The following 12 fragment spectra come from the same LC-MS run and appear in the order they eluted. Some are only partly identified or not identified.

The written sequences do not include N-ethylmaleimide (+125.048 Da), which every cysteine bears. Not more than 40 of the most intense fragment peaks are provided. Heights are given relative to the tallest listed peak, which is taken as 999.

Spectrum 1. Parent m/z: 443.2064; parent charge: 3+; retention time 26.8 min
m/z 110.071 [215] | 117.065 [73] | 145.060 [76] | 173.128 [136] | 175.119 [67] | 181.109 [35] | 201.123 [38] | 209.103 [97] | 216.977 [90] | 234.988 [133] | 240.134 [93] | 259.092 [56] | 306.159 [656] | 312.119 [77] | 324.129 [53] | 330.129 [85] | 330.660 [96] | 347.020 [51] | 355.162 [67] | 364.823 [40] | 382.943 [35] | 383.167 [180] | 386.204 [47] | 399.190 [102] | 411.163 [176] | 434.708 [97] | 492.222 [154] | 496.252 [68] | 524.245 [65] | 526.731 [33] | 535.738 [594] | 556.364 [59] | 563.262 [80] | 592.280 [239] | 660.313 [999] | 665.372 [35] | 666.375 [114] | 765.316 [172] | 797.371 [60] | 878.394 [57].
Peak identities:
- 175.119: y1
- 306.159: y2
- 492.222: y4
- 563.262: y5
- 660.313: y6
- 330.660: y6^2+
- 797.371: y7
- 399.190: y7^2+
- 434.708: y8^2+
- 535.738: y10^2+
- 592.280: y11^2+
- 145.060: b2
- 526.731: y10-H2O^2+
- 240.134: b3-H2O
- 117.065: a2
- 173.128: internal-SL-CO
- 181.109: internal-AH-CO
- 201.123: internal-SL
- 209.103: internal-AH
- 324.129: internal-DAH
- 355.162: internal-PAAD
- 411.163: internal-SDAH
- 110.071: H immonium
Potential peptides:
1) GSLSDAHPAADMR (99%)

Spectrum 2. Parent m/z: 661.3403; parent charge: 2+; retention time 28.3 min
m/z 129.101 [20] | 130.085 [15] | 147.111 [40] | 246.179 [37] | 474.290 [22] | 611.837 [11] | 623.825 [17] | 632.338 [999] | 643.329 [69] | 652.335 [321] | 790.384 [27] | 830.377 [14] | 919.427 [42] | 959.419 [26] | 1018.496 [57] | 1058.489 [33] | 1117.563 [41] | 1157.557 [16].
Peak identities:
- 632.338: y6
- 652.335: precursor-H2O^2+
Potential peptides:
1) LNVEYASAEAVR (40%)
2) another sequence or form (60%)

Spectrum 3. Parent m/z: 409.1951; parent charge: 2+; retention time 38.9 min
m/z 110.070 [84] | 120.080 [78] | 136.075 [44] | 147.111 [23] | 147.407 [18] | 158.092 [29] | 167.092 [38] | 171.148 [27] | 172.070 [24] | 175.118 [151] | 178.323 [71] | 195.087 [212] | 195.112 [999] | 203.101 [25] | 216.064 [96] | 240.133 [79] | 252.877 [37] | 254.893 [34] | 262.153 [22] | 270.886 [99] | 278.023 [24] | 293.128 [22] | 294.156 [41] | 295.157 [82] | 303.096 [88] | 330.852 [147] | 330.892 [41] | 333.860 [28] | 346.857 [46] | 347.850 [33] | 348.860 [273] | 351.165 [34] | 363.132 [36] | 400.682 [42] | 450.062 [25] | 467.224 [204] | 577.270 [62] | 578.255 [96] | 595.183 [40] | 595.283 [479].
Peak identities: -
Potential peptides: no confident match

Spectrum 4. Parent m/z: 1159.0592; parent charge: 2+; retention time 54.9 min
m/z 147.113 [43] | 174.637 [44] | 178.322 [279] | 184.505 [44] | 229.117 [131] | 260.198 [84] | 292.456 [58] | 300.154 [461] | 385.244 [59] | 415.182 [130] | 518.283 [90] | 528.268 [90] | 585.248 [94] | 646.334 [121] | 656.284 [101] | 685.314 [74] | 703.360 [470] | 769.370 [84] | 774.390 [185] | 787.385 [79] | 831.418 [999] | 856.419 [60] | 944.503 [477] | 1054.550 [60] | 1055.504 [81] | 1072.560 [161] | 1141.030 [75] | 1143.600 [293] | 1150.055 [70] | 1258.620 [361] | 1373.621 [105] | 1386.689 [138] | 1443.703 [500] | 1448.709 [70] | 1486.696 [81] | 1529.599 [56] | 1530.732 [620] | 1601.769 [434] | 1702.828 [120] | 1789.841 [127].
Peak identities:
- 147.113: y1
- 260.198: y2
- 518.283: y4
- 646.334: y6
- 703.360: y7
- 774.390: y8
- 831.418: y9
- 944.503: y10
- 1072.560: y11
- 1143.600: y12
- 1258.620: y13
- 1386.689: y14
- 1443.703: y15
- 1530.732: y16
- 1601.769: y17
- 1702.828: y18
- 1789.841: y19
- 229.117: b2
- 300.154: b3
- 528.268: b5
- 787.385: b8
- 1373.621: b14
- 1486.696: b15
- 1054.550: y11-H2O
- 769.370: b8-H2O
- 1150.055: precursor-H2O^2+
- 415.182: internal-DALD
Potential peptides:
1) IDALDSTASGQDAQIGAGGAEELK (98%)

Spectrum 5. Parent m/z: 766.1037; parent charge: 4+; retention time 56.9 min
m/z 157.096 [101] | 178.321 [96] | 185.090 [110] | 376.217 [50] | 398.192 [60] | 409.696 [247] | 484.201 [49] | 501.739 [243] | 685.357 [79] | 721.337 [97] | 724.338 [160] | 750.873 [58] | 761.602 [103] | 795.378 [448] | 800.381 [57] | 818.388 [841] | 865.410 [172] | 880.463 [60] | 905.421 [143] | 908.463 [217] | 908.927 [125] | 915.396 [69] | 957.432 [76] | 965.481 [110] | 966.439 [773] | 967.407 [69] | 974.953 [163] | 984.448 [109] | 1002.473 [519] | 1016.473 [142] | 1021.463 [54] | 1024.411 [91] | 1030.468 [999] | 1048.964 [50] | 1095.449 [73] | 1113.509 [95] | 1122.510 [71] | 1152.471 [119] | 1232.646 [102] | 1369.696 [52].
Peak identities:
- 376.217: y3
- 721.337: y6
- 818.388: y7
- 409.696: y7^2+
- 905.421: y8
- 1002.473: y9
- 501.739: y9^2+
- 1048.964: y19^2+
- 724.338: b6
- 795.378: b7
- 398.192: b7^2+
- 908.463: b8
- 965.481: b9
- 1232.646: b12
- 1369.696: b13
- 685.357: b13^2+
- 750.873: b14^2+
- 865.410: b16^2+
- 908.927: b17^2+
- 966.439: b18^2+
- 1030.468: b19^2+
- 1122.510: b21^2+
- 800.381: y7-H2O
- 1113.509: y10-NH3
- 957.432: b18-H2O^2+
- 1021.463: b19-H2O^2+
- 880.463: a8
- 761.602: precursor-H2O^4+
- 157.096: internal-PS-CO
- 185.090: internal-PS
Potential peptides:
1) RFGFSEAIGPVAHMNDSDQPSPSEETQK (99%)

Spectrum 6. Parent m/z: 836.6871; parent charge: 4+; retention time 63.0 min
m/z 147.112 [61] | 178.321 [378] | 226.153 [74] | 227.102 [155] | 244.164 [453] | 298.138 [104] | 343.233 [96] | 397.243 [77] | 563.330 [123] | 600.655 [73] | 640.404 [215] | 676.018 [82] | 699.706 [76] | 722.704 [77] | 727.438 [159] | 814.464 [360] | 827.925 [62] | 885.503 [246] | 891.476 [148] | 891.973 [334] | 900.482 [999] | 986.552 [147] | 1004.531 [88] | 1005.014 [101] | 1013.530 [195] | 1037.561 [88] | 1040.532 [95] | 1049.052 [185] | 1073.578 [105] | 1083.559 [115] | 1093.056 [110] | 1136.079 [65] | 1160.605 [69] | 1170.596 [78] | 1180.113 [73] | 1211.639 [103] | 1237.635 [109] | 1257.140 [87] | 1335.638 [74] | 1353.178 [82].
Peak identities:
- 147.112: y1
- 244.164: y2
- 343.233: y3
- 640.404: y6
- 727.438: y7
- 814.464: y8
- 885.503: y9
- 986.552: y10
- 1073.578: y11
- 1160.605: y12
- 563.330: b5
- 900.482: b16^2+
- 600.655: b16^3+
- 1013.530: b18^2+
- 676.018: b18^3+
- 1049.052: b19^2+
- 699.706: b19^3+
- 1136.079: b21^2+
- 226.153: y2-H2O
- 1037.561: b9-H2O
- 891.476: b16-H2O^2+
- 891.973: b16-NH3^2+
- 1004.531: b18-H2O^2+
- 1005.014: b18-NH3^2+
- 1040.532: b19-NH3^2+
- 1083.559: b20-H2O^2+
- 1170.596: b22-H2O^2+
- 1257.140: b24-NH3^2+
- 227.102: internal-EP
- 298.138: internal-PAE
- 397.243: internal-PSIV
Potential peptides:
1) QILAHPFFTRPPPPAEPEASSSTASSPSIVPK (90%)

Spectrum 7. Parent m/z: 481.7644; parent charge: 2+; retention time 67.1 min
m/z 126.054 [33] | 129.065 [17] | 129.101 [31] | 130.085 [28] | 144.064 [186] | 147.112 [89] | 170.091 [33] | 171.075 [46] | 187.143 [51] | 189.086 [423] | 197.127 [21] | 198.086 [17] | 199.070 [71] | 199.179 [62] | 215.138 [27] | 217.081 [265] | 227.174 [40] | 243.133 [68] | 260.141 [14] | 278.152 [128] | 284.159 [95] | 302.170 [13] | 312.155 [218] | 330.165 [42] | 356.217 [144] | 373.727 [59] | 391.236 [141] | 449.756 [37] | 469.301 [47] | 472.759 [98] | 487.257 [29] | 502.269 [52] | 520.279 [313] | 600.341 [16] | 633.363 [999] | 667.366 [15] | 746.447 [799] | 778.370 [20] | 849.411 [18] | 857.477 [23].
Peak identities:
- 147.112: y1
- 278.152: y2
- 391.236: y3
- 520.279: y4
- 633.363: y5
- 746.447: y6
- 373.727: y6^2+
- 217.081: b2
- 330.165: b3
- 129.101: y1-H2O
- 130.085: y1-NH3
- 260.141: y2-H2O
- 502.269: y4-H2O
- 199.070: b2-H2O
- 312.155: b3-H2O
- 667.366: b6-H2O
- 189.086: a2
- 302.170: a3
- 472.759: precursor-H2O^2+
- 187.143: internal-TI-CO
- 197.127: internal-TI-H2O
- 199.179: internal-II-CO
- 215.138: internal-TI
- 227.174: internal-II
- 243.133: internal-IE
- 356.217: internal-IIE
- 469.301: internal-IIEL
- 487.257: internal-IELM
Potential peptides:
1) DTIIELMK (99%)

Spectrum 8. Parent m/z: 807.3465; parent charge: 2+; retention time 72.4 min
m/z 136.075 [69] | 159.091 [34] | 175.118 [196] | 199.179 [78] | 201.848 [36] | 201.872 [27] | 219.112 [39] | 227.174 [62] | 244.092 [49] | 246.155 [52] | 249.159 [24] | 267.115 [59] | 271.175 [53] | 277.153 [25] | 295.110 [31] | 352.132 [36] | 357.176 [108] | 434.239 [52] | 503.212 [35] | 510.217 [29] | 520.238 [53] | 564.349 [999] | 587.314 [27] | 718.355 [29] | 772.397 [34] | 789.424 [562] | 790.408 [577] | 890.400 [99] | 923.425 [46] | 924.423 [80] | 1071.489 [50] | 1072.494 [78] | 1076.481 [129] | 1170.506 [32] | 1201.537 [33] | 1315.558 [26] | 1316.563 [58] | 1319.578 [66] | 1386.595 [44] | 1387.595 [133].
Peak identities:
- 587.314: y6
- 718.355: y7
- 890.400: y9
- 1076.481: y10
- 1319.578: y12
- 295.110: b2
- 352.132: b3
- 267.115: a2
- 136.075: Y immonium
- 159.091: W immonium
Potential peptides:
1) YMGWWGDMGGPTQK (90%)

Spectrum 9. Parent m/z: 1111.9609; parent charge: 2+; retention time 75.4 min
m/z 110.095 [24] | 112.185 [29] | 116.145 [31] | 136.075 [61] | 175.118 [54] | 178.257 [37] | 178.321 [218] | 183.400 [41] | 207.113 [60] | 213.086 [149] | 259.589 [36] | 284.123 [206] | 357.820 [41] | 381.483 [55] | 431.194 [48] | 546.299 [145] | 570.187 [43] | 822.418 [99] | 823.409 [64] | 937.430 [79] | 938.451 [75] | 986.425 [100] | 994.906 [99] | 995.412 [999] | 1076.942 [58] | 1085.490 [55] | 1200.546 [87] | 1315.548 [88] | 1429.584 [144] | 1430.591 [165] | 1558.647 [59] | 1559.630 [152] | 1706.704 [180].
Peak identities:
- 175.118: y1
- 546.299: y5
- 822.418: y7
- 937.430: y8
- 1429.584: y12
- 1558.647: y13
- 994.906: y17^2+
- 207.113: a2
- 284.123: internal-PDA
- 431.194: internal-PDAF
- 136.075: Y immonium
- 1430.591: y12 isotope
Potential peptides:
1) AYPDAFEDDDFDFESGQVR (90%)

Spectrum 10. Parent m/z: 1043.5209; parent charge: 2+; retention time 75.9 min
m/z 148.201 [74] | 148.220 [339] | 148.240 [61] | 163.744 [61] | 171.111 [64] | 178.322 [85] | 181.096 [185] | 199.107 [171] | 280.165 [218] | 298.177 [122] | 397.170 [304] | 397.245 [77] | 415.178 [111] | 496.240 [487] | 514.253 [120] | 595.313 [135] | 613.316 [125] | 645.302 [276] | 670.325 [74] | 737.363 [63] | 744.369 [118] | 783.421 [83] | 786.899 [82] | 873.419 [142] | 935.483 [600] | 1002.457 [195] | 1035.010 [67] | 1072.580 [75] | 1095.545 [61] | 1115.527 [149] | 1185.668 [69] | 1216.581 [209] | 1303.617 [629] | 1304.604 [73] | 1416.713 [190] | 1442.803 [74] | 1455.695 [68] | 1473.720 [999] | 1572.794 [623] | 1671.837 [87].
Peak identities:
- 645.302: y5
- 744.369: y6
- 873.419: y7
- 1002.457: y8
- 1115.527: y9
- 1216.581: y10
- 1303.617: y11
- 1416.713: y12
- 1473.720: y13
- 737.363: y13^2+
- 1572.794: y14
- 786.899: y14^2+
- 1671.837: y15
- 935.483: y17^2+
- 415.178: b4
- 514.253: b5
- 613.316: b6
- 783.421: b8
- 1455.695: y13-H2O
- 397.170: b4-H2O
- 496.240: b5-H2O
- 595.313: b6-H2O
- 1035.010: precursor-NH3^2+
- 171.111: internal-GL
- 181.096: internal-TP-H2O
- 199.107: internal-TP
- 280.165: internal-PTV-H2O
- 298.177: internal-PTV
- 397.245: internal-PTVV
Potential peptides:
1) DTPTVVGLSTLEEVHETMK (99%)

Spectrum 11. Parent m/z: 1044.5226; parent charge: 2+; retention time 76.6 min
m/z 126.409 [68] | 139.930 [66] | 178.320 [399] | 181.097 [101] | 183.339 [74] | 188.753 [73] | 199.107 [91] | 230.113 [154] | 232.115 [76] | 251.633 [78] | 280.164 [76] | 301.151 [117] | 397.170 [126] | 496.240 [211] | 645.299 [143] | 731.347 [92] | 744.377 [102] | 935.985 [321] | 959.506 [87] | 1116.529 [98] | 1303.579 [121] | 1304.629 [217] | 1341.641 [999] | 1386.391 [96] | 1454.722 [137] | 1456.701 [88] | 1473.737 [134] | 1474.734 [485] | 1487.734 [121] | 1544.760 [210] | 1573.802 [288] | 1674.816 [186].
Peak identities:
- 1341.641: y11
- 1454.722: y12
- 1674.816: y14
- 230.113: b2
- 301.151: b3
Potential peptides:
1) TQAIGYIPAENIETPWER (90%)

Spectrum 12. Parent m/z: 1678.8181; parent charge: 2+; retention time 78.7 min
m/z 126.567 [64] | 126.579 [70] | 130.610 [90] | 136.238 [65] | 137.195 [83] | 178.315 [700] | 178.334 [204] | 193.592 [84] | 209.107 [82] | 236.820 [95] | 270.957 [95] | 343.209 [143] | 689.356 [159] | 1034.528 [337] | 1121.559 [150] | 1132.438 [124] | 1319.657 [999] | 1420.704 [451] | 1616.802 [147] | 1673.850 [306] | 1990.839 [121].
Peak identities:
- 343.209: y3
- 689.356: y7
- 1034.528: y10
- 1121.559: y11
- 1319.657: y13
- 1420.704: y14
- 1673.850: y17
Potential peptides:
1) IVTSSSVDSMGSLGSFGAGPVTPTSPTFGTTSPAR (60%)
2) another sequence or form (40%)

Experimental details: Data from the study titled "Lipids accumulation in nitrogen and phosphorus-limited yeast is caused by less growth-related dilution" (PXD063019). Species in the dataset: Yarrowia lipolytica and Rhodotorula toruloides. Digestion of the proteins employed trypsin. Fragmented by HCD.